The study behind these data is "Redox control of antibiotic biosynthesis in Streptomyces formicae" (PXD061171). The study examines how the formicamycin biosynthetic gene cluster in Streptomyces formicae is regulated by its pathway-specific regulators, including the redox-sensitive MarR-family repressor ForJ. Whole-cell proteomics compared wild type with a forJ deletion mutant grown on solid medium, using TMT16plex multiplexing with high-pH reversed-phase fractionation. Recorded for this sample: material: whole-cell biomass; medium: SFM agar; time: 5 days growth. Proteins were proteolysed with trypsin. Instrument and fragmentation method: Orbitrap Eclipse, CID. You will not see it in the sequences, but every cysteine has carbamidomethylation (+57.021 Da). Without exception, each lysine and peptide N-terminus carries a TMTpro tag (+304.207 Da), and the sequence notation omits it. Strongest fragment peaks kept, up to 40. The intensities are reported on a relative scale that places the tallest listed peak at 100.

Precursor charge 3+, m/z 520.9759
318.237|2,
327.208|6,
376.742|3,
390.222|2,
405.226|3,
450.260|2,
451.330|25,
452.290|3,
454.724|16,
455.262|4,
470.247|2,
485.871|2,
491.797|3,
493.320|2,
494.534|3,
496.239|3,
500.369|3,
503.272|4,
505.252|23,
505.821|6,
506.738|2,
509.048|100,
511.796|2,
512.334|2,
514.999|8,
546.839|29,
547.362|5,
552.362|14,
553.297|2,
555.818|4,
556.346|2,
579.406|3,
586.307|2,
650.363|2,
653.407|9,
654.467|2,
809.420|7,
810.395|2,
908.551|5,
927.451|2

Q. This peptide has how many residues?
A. 8 amino acid residues.

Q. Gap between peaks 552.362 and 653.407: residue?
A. Observed difference: 101.045. Matching residue: threonine (T). Residue mass: 101.048.

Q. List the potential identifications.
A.
#1 DELFVTTK	0.99

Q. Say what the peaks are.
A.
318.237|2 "?",
327.208|6 "y3(2+)",
376.742|3 "y4(2+)",
390.222|2 "?",
405.226|3 "?",
450.260|2 "?",
451.330|25 "?",
452.290|3 "?",
454.724|16 "?",
455.262|4 "?",
470.247|2 "?",
485.871|2 "?",
491.797|3 "?",
493.320|2 "?",
494.534|3 "?",
496.239|3 "?",
500.369|3 "?",
503.272|4 "?",
505.252|23 "?",
505.821|6 "?",
506.738|2 "?",
509.048|100 "?",
511.796|2 "?",
512.334|2 "?",
514.999|8 "?",
546.839|29 "?",
547.362|5 "?",
552.362|14 "y2",
553.297|2 "?",
555.818|4 "?",
556.346|2 "?",
579.406|3 "?",
586.307|2 "?",
650.363|2 "?",
653.407|9 "y3",
654.467|2 "?",
809.420|7 "b4",
810.395|2 "?",
908.551|5 "?",
927.451|2 "?"

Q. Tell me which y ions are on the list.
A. y2, y3 and y4.

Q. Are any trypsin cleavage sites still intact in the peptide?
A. The peptide contains none.